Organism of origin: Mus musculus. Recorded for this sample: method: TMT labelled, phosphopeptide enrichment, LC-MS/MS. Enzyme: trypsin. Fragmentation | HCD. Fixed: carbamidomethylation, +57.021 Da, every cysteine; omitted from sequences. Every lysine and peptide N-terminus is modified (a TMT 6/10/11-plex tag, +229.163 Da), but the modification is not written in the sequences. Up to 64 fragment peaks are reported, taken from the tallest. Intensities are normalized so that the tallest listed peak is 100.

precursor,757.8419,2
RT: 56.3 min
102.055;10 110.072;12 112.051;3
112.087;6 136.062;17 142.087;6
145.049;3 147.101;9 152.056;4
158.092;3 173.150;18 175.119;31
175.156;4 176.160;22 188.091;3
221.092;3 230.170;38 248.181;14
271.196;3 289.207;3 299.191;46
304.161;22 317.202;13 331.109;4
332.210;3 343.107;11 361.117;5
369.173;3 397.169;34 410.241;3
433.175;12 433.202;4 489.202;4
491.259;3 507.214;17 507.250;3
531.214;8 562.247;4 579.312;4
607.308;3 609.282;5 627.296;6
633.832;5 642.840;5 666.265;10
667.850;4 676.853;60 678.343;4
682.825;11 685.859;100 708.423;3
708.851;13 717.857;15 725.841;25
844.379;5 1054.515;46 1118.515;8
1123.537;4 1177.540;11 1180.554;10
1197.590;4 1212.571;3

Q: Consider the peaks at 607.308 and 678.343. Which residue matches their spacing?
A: That is a gap of 71.035, so it matches alanine (A) (residue mass 71.037).

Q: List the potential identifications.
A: S[Phospho]PLAQM[Oxidation]EEER (firm, 99%)

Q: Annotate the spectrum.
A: 175.119 = y1, 304.161 = y2, 433.202 = y3, 562.247 = y4, 1118.515 = y9, 397.169 = b1, 607.308 = b3, 678.343 = b4, 158.092 = y1-NH3, 844.379 = y7-CH4SO, 1054.515 = y9-CH4SO, 708.423 = b5-H3PO4, 369.173 = a1, 579.312 = a3, 708.851 = parent-H3PO4(2+), 725.841 = parent-CH4SO(2+), 102.055 = imm. E, 112.087 = imm. R-NH3, 230.170 = intact tag

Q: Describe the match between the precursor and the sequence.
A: The m/z calculates to 757.8416, so the error is +0.4 ppm.

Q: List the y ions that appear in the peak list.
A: y1, y2, y3, y4 and y9.

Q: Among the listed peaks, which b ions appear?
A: b1, b3 and b4.